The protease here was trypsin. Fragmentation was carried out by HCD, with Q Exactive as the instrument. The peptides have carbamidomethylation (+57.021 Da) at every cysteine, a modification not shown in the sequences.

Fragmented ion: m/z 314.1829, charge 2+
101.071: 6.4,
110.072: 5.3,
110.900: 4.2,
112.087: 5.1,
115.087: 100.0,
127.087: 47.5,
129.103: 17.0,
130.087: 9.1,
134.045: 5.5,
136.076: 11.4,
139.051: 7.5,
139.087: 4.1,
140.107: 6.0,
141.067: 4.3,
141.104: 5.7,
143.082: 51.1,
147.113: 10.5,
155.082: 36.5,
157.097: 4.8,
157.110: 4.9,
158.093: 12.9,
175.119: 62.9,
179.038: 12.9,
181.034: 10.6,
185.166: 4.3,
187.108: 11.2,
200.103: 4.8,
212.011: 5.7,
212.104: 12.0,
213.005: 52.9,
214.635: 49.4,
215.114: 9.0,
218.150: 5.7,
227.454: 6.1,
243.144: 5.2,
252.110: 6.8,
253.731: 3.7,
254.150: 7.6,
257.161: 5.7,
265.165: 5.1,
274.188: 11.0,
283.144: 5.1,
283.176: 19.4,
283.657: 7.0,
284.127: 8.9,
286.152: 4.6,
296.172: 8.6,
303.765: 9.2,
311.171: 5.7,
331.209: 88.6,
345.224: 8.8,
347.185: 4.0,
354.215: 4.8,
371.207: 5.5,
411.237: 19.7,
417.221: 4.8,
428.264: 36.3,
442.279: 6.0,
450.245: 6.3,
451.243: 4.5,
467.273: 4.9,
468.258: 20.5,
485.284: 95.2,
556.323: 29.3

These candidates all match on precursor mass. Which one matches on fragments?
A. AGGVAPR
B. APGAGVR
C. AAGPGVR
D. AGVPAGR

Select C (AAGPGVR).

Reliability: very high, 99%
Peak labels: 115.09 = a(2), 485.28 = y(5), 331.21 = y(3), 175.12 = y(1), 143.08 = b(2), 214.64 = y(4) 2+, 127.09 = GP-CO internal, 155.08 = GP internal, 428.26 = y(4), 556.32 = y(6), 468.26 = y(5)-NH3, 411.24 = y(4)-NH3, 129.10 = GV-CO internal, 158.09 = y(1)-NH3, 212.10 = GPG internal, 274.19 = y(2), 254.15 = PGV internal, 257.16 = y(2)-NH3, 311.17 = GPGV internal, 243.14 = y(5) 2+, 112.09 = Imm-R-NH3, 157.11 = y(1)-H2O, 157.10 = GV internal, 200.10 = b(3)